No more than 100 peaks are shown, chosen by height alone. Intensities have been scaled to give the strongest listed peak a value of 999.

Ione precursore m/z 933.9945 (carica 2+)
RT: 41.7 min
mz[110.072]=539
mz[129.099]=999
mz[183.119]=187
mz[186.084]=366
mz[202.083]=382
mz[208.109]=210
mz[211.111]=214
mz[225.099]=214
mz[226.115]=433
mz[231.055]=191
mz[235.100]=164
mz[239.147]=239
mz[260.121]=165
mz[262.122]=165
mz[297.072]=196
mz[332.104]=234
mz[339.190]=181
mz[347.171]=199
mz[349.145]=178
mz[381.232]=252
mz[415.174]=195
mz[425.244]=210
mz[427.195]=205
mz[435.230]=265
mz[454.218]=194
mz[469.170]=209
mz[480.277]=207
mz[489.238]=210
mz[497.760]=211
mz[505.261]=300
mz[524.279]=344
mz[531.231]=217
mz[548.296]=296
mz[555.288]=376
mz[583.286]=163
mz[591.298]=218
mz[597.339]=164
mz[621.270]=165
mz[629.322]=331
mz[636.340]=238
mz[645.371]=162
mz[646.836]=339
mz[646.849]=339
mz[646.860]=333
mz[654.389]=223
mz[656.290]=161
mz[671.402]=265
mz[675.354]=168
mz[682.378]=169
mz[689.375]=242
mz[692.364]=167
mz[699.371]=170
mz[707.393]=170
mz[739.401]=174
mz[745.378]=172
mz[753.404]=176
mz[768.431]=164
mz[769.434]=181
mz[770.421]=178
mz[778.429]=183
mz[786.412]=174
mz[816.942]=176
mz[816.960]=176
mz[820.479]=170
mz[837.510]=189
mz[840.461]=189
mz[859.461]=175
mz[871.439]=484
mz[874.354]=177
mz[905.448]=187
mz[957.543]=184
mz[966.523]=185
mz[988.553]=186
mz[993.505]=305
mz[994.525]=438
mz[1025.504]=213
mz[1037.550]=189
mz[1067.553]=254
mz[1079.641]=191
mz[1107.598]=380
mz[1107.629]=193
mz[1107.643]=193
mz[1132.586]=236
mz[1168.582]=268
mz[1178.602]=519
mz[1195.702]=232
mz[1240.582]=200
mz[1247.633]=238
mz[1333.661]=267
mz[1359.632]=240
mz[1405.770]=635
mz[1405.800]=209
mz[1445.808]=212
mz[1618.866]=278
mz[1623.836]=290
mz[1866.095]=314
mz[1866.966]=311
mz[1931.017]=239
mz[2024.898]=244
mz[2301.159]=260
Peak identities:
1405.770 → b13
110.072 → immonium H
994.525 → b9
1107.598 → b10
646.836 → b12²⁺
1866.966 → precursor
993.505 → y9-NH3
1168.582 → y11
435.230 → b4-H2O
332.104 → y3-NH3
211.111 → b2
497.760 → b9²⁺
489.238 → b9-NH3²⁺
966.523 → a9
770.421 → b7
816.942 → b15²⁺
753.404 → b7-NH3
699.371 → b6
583.286 → b5-NH3
Assignment: [Gln->pyro-Glu]-QVKNFVASHIANILNSE, 98%
Mods: cyclisation to pyroglutamate on the N-terminus; Calculated mass: 1865.9636 Da; Precursor mass error: +5.8 ppm; Measured neutral mass: 1865.974 Da

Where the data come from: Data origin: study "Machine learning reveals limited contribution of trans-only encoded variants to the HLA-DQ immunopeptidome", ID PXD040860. Organism(s): Homo sapiens. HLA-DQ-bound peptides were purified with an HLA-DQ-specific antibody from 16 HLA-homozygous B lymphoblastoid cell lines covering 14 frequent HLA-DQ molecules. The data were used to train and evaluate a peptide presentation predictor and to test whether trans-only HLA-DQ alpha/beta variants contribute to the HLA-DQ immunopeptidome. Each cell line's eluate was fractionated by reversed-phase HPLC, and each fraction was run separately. Conditions of this sample: run type: fraction series; strain: IHW09043; material: HLA-homozygous B lymphoblastoid cells; medium: RPMI with 15% fetal bovine serum and sodium pyruvate; extract: HLA-DQ-bound peptides (SPVL3 antibody affinity eluate); fraction: RP-HPLC fraction 26. Keep in mind that nobody digested this sample with a protease before measuring it. Mass spectrometer: TripleTOF 5600.